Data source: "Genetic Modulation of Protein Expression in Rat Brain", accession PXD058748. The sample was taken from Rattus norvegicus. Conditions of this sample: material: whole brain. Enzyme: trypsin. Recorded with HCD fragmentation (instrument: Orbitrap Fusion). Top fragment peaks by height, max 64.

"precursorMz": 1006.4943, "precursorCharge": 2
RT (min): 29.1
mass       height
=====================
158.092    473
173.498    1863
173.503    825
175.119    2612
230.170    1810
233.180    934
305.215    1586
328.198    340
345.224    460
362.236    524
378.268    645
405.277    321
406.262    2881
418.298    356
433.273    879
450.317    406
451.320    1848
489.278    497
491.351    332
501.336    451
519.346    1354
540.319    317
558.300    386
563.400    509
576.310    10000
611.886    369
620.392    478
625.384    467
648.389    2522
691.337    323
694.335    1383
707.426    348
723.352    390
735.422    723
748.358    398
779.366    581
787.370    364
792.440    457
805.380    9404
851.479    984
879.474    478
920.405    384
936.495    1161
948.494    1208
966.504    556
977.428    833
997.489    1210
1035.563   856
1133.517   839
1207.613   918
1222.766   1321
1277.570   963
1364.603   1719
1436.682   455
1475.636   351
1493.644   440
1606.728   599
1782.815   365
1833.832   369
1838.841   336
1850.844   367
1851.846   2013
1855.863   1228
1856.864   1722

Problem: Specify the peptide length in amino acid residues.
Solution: It contains 19 residues.

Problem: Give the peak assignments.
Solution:
- y1 +R, 175.119
- y3 +GL, 345.224
- y5 +GS, 489.278
- y6 +S, 576.310
- y7 +D, 691.337
- y8 +G, 748.358
- y9 +G, 805.380
- y10 +D, 920.405
- y11 +G, 977.428
- y13 +GV, 1133.517
- y15 +GS, 1277.570
- y16 +S, 1364.603
- y17 +E, 1493.644
- y18 +L, 1606.728
- b1 +[TMTpro]-T, 406.262
- b2 +L, 519.346
- b3 +E, 648.389
- b4 +S, 735.422
- b5 +G, 792.440
- b6 +S, 879.474
- b7 +G, 936.495
- b8 +V, 1035.563
- b10 +GD, 1207.613
- b13 +GGD, 1436.682
- y1-NH3, 158.092
- y3-NH3, 328.198
- y6-H2O, 558.300
- y9-H2O, 787.370
- y17-H2O, 1475.636
- b2-H2O, 501.336
- a1, 378.268
- a2, 491.351
- a3, 620.392
- a4, 707.426
- a6, 851.479
- parent-H2O^2+, 997.489
- tag ion, 305.215

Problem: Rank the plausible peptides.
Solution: [TMTpro]-TLESGSGVGDGGDSGSGLR
Reliability: high, 99%

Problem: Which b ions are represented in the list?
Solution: b1, b2, b3, b4, b5, b6, b7, b8, b10 and b13.